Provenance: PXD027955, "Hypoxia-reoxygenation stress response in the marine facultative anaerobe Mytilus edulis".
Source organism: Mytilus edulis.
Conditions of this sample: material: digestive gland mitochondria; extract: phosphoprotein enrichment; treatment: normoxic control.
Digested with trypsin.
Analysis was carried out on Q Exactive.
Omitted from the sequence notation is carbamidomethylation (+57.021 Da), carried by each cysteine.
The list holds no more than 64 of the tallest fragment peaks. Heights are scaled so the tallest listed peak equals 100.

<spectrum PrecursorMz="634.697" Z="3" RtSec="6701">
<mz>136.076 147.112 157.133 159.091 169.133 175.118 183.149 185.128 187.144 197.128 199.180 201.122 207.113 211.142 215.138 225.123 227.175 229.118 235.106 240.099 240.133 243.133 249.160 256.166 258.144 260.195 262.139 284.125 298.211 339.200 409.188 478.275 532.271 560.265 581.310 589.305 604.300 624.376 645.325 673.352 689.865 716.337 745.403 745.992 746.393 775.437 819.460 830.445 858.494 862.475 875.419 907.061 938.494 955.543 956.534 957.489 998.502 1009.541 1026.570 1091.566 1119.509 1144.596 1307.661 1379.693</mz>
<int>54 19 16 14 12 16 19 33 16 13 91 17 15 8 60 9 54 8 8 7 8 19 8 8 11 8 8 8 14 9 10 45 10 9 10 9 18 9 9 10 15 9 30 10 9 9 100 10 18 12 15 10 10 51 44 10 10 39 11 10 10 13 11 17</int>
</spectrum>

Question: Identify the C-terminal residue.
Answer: Lysine (K)

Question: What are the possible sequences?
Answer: LLLALAYSTHPGEYLLK
Reliability: firm, 99%

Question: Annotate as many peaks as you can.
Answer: 147.112 y1, 260.195 y2, 187.144 y3^2+, 819.460 y7, 1144.596 y10, 1307.661 y11, 746.393 y13^2+, 227.175 b2, 645.325 y11-18^2+, 199.180 a2, 256.166 int. ALA, 284.125 int. PGE, 298.211 int. LLA, 673.352 int. PGEYLL, 136.076 Imm-Y